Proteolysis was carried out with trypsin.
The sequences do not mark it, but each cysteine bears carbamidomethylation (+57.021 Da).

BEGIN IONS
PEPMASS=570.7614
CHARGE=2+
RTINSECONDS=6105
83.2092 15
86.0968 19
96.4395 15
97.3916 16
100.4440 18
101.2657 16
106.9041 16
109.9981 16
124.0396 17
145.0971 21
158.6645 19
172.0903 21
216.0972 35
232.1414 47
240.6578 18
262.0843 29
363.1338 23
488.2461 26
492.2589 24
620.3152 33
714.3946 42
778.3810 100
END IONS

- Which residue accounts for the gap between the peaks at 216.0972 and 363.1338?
  Spacing 147.0366 -> methionine (M) with oxidation, residue mass 147.0354.

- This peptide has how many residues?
  It has 11 residues.

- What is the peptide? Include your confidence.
  SAGM[Oxidation]SAQIM[Oxidation]GR
Match probability: 99%
Close rivals: -

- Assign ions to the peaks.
  232.1414 y2 | 492.2589 y4 | 620.3152 y5 | 778.3810 y7 | 216.0972 b3 | 363.1338 b4 | 86.0968 immonium L/I

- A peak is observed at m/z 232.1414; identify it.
  That's y2 at m/z 232.1414, in other words the last 2 residues (GR), charge 1+.

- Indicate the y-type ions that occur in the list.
  y2, y4, y5 and y7.